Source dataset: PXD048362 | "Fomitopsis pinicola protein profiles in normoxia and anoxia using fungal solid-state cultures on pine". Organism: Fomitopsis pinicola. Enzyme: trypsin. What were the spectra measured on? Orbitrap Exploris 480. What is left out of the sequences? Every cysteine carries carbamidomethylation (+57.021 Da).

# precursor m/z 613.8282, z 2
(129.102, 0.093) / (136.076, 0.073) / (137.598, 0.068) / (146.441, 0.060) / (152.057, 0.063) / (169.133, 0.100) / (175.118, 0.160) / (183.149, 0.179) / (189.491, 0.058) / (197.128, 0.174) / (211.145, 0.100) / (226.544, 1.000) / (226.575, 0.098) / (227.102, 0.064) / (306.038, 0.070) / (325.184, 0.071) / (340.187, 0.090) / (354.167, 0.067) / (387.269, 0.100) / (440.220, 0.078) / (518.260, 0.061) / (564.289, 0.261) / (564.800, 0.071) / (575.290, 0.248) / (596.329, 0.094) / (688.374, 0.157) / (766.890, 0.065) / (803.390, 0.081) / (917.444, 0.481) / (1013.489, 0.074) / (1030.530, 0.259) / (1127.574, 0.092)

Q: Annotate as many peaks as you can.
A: {"175.118": "y1", "518.260": "y5", "575.290": "y6", "688.374": "y7", "803.390": "y8", "917.444": "y9", "1030.530": "y10", "1127.574": "y11", "564.289": "y11 2+", "197.128": "b2", "1013.489": "y10-NH3", "169.133": "a2", "183.149": "internal PL-CO", "211.145": "internal PL", "325.184": "internal PLN"}

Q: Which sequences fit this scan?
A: VPLNDLGSGQAR (0.99)